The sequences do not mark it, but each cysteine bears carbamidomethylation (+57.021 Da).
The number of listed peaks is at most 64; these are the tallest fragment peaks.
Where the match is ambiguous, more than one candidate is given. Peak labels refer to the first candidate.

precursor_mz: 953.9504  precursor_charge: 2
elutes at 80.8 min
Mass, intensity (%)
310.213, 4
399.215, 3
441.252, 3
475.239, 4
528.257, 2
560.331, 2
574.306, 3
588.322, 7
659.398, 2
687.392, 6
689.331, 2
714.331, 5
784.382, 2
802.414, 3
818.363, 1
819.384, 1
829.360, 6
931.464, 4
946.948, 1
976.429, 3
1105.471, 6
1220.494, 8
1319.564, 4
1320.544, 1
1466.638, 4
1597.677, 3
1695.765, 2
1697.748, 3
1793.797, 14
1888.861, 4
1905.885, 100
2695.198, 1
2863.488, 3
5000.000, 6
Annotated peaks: b(3) 310.213, y(3) 399.215, b(4) 441.252, PVMF internal 475.239, y(4) 528.257, a(5) 560.331, PVMFV internal 574.306, b(5) 588.322, a(6) 659.398, b(6) 687.392, PVMFVD internal 689.331, y(5) 714.331, b(7) 802.414, y(6) 829.360, b(8) 931.464, y(7) 976.429, y(8) 1105.471, y(9) 1220.494, y(10) 1319.564, y(11) 1466.638, y(12) 1597.677, y(14) 1793.797
Peptide candidates: {"LPVMFVDEFDWEHSR": "99%"}
Modified residues: none
Precursor mass error: +7.5 ppm
Explained intensity: 44%
Backbone bonds with an ion: 11 of 14
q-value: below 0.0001
Observed mass: 1905.886 Da
Stretches of unproven order: P2-V3, H13-R15

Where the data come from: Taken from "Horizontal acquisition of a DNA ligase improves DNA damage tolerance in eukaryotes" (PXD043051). Origin (species): Adineta vaga. The proteins were cleaved with trypsin. Recorded on timsTOF Pro.